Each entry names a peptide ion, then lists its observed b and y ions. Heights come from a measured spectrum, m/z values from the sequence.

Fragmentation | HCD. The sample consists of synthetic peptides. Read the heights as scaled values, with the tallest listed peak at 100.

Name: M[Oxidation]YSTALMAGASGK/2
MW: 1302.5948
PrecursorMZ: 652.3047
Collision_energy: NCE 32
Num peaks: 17
147.113 6 y1
204.134 13 y2
291.166 33 y3
311.106 76 b2
362.203 15 y4
398.138 26 b3
419.225 46 y5
490.262 53 y6
499.186 2 b4
570.223 3 b5
621.302 68 y7
683.307 3 b6
734.387 57 y8
805.424 46 y9
906.471 59 y10
993.503 100 y11
1156.567 14 y12

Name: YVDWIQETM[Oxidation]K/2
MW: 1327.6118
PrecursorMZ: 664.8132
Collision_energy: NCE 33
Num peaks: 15
147.113 11 y1
263.139 90 b2
294.148 30 y2
378.166 100 b3
395.196 53 y3
476.234 2 y7²⁺
524.238 34 y4
564.245 13 b4
652.297 51 y5
677.329 3 b5
765.381 49 y6
934.430 2 b7
951.460 24 y7
1066.487 69 y8
1165.556 7 y9

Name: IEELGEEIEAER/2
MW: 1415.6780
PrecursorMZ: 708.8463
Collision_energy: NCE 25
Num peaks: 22
175.119 5 y1
243.134 66 b2
304.162 5 y2
372.177 66 b3
375.199 11 y3
485.261 15 b4
504.241 19 y4
523.262 3 y9²⁺
542.282 5 b5
587.783 8 y10²⁺
617.325 20 y5
652.304 5 y11²⁺
671.325 5 b6
746.368 27 y6
800.367 6 b7
875.411 18 y7
913.451 3 b8
932.432 100 y8
1042.494 2 b9
1045.516 39 y9
1174.559 46 y10
1303.601 8 y11

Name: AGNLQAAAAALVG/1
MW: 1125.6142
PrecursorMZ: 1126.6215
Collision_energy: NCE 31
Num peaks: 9
243.109 52 b3
356.193 82 b4
484.251 52 b5
555.289 52 b6
626.326 55 b7
697.363 66 b8
768.400 100 b9
839.437 99 b10
952.521 26 b11

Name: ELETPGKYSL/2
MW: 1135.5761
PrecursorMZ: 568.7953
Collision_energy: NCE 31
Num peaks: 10
132.102 20 y1
219.134 17 y2
243.134 22 b2
332.687 24 y6²⁺
372.177 5 b3
503.248 6 b9²⁺
567.314 7 y5
664.366 100 y6
765.414 22 y7
894.457 6 y8

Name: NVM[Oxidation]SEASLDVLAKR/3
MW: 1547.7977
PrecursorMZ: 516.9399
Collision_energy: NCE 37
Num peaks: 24
175.119 55 y1
214.119 26 b2
244.171 11 y4²⁺
293.705 12 y5²⁺
303.214 17 y2
351.219 6 y6²⁺
361.154 14 b3
374.251 66 y3
407.761 8 y7²⁺
451.277 18 y8²⁺
486.795 22 y9²⁺
487.335 85 y4
551.317 9 y10²⁺
577.229 4 b5
586.404 78 y5
594.833 14 y11²⁺
648.266 3 b6
668.350 8 y12²⁺
701.430 100 y6
814.515 41 y7
901.547 71 y8
972.584 63 y9
1101.626 16 y10
1188.658 12 y11

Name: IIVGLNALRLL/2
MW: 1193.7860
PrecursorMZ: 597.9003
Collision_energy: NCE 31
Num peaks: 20
132.102 2 y1
227.175 71 b2
245.186 3 y2
326.244 5 b3
383.265 11 b4
401.287 8 y3
406.771 2 y7²⁺
475.811 3 b9²⁺
484.816 9 y9²⁺
496.349 2 b5
514.371 12 y4
541.358 2 y10²⁺
585.408 14 y5
681.429 2 b7
699.451 39 y6
812.535 12 y7
869.557 74 y8
950.615 3 b9
968.625 100 y9
1081.709 6 y10

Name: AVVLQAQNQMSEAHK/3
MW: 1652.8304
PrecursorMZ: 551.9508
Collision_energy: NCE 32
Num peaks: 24
147.113 17 y1
171.113 100 b2
270.181 46 b3
284.172 19 y2
286.145 2 y5²⁺
351.666 1 y6²⁺
355.209 15 y3
383.265 7 b4
472.716 5 y8²⁺
484.251 11 y4
511.324 2 b5
536.746 6 y9²⁺
571.283 40 y5
572.264 34 y10²⁺
582.361 2 b6
636.294 30 y11²⁺
692.836 39 y12²⁺
702.324 35 y6
742.370 28 y13²⁺
830.383 14 y7
944.425 39 y8
1072.484 21 y9
1143.521 45 y10
1271.580 6 y11

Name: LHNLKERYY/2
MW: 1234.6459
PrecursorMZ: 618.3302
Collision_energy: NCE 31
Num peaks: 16
182.081 7 y1
251.150 94 b2
345.145 2 y2
365.193 26 b3
446.262 5 b7²⁺
478.277 6 b4
493.259 12 y7²⁺
501.246 9 y3
527.793 8 b8²⁺
561.788 97 y8²⁺
630.288 15 y4
735.415 1 b6
758.383 27 y5
871.467 28 y6
985.510 100 y7
1122.569 2 y8